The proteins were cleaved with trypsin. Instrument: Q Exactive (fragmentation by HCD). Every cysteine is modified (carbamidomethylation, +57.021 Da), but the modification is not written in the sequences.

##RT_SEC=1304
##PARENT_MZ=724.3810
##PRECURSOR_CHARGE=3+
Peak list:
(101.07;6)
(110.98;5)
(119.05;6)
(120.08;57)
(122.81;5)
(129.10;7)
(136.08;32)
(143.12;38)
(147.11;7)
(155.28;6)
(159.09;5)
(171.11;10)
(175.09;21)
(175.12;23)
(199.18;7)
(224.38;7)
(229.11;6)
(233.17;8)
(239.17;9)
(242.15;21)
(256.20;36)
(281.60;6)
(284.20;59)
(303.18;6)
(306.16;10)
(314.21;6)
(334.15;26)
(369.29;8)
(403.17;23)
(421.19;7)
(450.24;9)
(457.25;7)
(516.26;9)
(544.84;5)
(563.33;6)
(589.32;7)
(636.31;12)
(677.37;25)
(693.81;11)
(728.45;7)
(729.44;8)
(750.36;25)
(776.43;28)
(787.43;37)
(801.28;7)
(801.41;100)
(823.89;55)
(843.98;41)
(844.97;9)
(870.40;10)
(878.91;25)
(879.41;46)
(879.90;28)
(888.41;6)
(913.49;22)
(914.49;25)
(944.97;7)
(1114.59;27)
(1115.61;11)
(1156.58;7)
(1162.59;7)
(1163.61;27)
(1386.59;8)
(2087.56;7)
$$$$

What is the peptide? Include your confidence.
- LGLIQFLDDNEHVNLFQR, confident, 99%

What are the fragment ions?
101.07 is Imm-Q; 120.08 is Imm-F; 143.12 is a2; 171.11 is b2; 175.12 is y1; 242.15 is int. IQ; 256.20 is a3; 284.20 is b3; 303.18 is y2; 450.24 is y3; 457.25 is y7++; 563.33 is y4; 636.31 is y10++; 677.37 is y5; 693.81 is y11++; 750.36 is y12++; 776.43 is y6; 823.89 is y13++; 878.91 is y14-H2O++; 879.41 is y14-NH3++; 913.49 is y7; 1156.58 is y9

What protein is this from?
Vacuolar proton translocating ATPase 100 kDa subunit (vatM, Q54E04, Dictyostelium discoideum), residues 36 to 53.